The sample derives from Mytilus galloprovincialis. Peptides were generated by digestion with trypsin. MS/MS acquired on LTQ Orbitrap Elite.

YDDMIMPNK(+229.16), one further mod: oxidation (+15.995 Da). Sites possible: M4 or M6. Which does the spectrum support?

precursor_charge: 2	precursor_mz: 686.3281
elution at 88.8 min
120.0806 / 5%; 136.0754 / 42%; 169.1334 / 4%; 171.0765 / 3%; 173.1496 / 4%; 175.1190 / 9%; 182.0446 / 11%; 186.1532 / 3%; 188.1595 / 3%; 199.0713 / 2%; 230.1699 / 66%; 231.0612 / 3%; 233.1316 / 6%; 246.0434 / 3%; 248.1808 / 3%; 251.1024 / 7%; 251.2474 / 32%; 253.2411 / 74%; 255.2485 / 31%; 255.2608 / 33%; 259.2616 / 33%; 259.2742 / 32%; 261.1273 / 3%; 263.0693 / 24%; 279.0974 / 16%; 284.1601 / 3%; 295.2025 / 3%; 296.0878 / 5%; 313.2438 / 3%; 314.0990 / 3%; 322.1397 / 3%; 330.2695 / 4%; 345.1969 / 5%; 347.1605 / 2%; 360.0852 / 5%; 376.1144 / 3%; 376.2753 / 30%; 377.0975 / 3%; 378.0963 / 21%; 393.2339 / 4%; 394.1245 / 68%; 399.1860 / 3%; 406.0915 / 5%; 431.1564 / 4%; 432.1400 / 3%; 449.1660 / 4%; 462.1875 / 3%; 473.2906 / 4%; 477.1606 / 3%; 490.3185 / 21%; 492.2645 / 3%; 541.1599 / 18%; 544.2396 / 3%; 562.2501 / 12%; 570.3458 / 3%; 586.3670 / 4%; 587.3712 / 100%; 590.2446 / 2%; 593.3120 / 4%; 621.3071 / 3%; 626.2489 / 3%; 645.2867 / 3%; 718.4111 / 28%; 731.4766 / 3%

The position is M4, as in YDDM(+15.99)IMPNK(+229.16). Compatible with b4 at 541.1599 and y4 at 718.4111: M4. Not compatible: M6.

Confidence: almost certain, 99%
Fragment matches:
y3	587.3712
b3	394.1245
intact tag	230.1699
immonium Y	136.0754
y1	376.2753
y4	718.4111
y2	490.3185
DDM(+15.99) internal	378.0963
b4	541.1599
b2	279.0974
a2	251.1024
y2-NH3	473.2906
y3-NH3	570.3458
b4-CH4SO	477.1606
b3-H2O	376.1144
b5-CH4SO	590.2446